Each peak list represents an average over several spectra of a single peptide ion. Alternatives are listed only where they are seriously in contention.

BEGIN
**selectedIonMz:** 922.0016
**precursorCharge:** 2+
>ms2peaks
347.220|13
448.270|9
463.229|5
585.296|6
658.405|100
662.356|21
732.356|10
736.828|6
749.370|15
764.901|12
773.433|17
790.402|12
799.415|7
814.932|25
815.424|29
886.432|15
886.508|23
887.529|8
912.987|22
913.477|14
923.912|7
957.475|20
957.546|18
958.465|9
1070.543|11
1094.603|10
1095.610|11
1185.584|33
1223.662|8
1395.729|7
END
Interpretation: TITFGTQHALDPLTTVK (almost certain)
PTMs: none; Monoisotopic mass: 1841.9887 Da; Explained intensity: 90%; Order taken from the database: T1-I2, T3-G5, T6-Q7, P12-L13, V16-K17
Ions assigned: 347.220 (y(3)+ +TVK) | 448.270 (y(4)+ +T) | 658.405 (y(6)+ +PL) | 773.433 (y(7)+ +D) | 886.508 (y(8)+ +L) | 957.546 (y(9)+ +A) | 1094.603 (y(10)+ +H) | 662.356 (y(12)++ +TQ) | 814.932 (y(15)++ +TFG) | 749.370 (b(7)+) | 886.432 (b(8)+ +H) | 957.475 (b(9)+ +A) | 1070.543 (b(10)+ +L) | 1185.584 (b(11)+ +D) | 1395.729 (b(13)+ +PL) | 799.415 (b(15)++ +TT) | 732.356 (b(7)-NH3+) | 790.402 (b(15)-H2O++) | 912.987 (prec-H2O++) | 913.477 (prec-NH3++) | 815.424 (y(15)++ isotope) | 958.465 (b(9)+ isotope) | 1095.610 (y(10)+ isotope)

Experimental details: Sample species: Zea mays. Dissociation method: CID.